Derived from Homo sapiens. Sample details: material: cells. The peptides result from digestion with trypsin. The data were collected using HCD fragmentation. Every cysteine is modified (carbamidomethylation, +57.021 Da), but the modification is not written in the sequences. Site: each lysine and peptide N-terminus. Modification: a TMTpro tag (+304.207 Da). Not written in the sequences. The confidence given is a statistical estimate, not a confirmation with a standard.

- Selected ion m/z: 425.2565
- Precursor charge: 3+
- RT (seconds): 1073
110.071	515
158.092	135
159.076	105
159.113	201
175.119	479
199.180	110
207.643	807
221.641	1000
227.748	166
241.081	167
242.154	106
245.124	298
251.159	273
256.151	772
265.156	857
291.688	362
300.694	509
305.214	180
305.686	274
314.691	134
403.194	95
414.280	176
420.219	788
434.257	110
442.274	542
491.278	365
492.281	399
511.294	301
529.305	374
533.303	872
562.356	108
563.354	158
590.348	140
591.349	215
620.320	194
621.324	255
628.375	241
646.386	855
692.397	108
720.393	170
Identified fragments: y1 +R (175.119), y4 +SAS (420.219), y5 +L (533.303), y6 +L (646.386), b1 +H (442.274), b1²⁺ (221.641), b2 +S (529.305), b2²⁺ (265.156), b3 +V (628.375), b3²⁺ (314.691), y1-NH3 (158.092), y2-NH3 (245.124), y4-NH3 (403.194), b2-H2O (511.294), b2-H2O²⁺ (256.151), b3-H2O²⁺ (305.686), a1 (414.280), int(SA) (159.076), imm. H (110.071), intact tag (305.214)
Best match: HSVLLSASR
Match probability: 0.99
Also possible: none close
Modified residues: only the fixed ones
Precursor error: +0.2 ppm
Explained intensity: 65%
Cleavages seen: 6 of 8
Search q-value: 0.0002
From protein: Wee1-like protein kinase (WEE1, P30291)
Location: 566-574
Measured neutral mass: 1272.748 Da
Order not fixed by the main ion series: S6-S8